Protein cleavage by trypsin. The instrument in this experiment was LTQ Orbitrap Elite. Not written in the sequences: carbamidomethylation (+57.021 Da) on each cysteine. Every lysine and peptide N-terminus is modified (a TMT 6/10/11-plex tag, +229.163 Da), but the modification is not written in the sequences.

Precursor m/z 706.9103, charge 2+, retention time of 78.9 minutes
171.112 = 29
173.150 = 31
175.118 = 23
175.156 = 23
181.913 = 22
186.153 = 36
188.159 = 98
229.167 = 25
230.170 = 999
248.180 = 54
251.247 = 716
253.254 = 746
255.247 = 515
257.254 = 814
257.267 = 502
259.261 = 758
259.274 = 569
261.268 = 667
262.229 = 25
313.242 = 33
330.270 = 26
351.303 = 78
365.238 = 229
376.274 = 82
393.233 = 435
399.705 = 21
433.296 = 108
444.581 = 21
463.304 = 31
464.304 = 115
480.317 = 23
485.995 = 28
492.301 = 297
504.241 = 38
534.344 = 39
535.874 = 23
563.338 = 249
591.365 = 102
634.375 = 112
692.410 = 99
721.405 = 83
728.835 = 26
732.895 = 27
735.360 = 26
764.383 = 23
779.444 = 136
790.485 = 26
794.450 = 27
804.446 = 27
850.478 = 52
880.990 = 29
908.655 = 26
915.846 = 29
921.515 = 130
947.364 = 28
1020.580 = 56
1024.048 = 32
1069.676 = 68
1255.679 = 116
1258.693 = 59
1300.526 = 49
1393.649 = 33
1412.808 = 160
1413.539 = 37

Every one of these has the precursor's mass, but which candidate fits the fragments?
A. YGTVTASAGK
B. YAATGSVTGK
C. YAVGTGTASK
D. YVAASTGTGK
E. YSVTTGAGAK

Result: D, YVAASTGTGK. Matched b and y ions stand at 5 for A, 5 for B, 9 for C, 14 for D and 3 for E.

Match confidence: high, 99%
Ion assignments: 230.170 tag ion, 393.233 b1, 492.301 b2, 563.338 b3, 365.238 a1, 1412.808 precursor, 779.444 y6, 921.515 y8, 464.304 a2, 634.375 b4, 433.296 y2, 591.365 y4, 692.410 y5, 721.405 b5, 376.274 y1, 1020.580 y9, 850.478 y7, 534.344 y3, 804.446 b6-H2O